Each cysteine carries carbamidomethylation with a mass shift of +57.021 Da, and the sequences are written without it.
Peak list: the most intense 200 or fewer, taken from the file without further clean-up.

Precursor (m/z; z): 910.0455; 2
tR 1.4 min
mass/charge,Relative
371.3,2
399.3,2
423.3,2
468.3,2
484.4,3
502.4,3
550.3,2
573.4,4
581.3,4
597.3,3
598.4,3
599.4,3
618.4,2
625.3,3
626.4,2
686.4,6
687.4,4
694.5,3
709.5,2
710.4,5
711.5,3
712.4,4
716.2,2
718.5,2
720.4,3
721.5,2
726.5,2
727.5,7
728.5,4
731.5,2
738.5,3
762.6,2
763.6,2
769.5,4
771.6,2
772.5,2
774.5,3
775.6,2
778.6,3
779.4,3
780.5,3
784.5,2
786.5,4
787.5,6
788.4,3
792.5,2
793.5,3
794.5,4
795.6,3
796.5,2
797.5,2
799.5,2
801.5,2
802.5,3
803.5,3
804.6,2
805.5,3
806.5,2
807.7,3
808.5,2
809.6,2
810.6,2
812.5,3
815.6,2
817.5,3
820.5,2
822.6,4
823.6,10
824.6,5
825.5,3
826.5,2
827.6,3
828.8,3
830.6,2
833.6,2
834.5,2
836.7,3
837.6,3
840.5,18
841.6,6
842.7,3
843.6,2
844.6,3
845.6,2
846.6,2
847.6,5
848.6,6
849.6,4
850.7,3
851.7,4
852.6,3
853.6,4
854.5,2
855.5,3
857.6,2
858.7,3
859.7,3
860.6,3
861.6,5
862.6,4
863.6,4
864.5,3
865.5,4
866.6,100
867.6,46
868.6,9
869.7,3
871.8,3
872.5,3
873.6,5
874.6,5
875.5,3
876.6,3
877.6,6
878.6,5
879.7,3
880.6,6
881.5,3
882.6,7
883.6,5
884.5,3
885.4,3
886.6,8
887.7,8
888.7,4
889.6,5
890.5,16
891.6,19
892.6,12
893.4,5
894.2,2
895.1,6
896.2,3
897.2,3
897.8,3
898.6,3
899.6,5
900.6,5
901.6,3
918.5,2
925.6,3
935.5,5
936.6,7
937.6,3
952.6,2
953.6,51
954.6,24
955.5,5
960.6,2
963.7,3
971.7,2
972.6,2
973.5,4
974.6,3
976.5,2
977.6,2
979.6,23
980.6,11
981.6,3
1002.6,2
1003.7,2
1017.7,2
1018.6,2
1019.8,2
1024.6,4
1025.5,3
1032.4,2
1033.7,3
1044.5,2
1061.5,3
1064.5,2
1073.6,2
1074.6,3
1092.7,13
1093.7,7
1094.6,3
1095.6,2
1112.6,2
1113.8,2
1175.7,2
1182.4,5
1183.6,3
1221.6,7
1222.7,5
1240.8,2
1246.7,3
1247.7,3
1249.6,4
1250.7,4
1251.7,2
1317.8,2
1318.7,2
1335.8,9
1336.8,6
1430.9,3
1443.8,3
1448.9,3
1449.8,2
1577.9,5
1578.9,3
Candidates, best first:
1) IKEINELLPPVALLEK (prob. 99%)
Modified residues: none; Chemical formula: C85H147N19O24; Precursor mass error: -5.6 ppm; Share of listed intensity explained: 42%; Bond coverage: 10 of 15; Measured neutral mass: 1818.076 Da; Order not shown by the fragments: I1-K2, P10-V11, L13-K16
Fragment ions: y4 (502.4), y5 (573.4), y7 (769.5), y8 (866.6), y9 (979.6), y10 (1092.7), y12 (1335.8), y13 (1448.9), y14 (1577.9), b5 (598.4), b6 (727.5), b7 (840.5), b8 (953.6), b11 (1246.7), y8-H2O (848.6), b5-NH3 (581.3), b6-NH3 (710.4), b7-NH3 (823.6), b8-H2O (935.5), b8-NH3 (936.6), a7 (812.5), b6-NH3 13C (711.5), b6 13C (728.5), b7-NH3 13C (824.6), b7 13C (841.6), y8 13C (867.6), b8-NH3 13C (937.6), b8 13C (954.6), y9 13C (980.6), y10 13C (1093.7), b11 13C (1247.7), y12 13C (1336.8), y13 13C (1449.8), y14 13C (1578.9)

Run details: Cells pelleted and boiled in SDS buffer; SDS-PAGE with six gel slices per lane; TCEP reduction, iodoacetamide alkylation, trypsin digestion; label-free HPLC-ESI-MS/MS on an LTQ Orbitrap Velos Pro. Digestion: trypsin. MS instrument: LTQ Orbitrap Velos. MS2 resolution: low (0.5 m/z tolerance).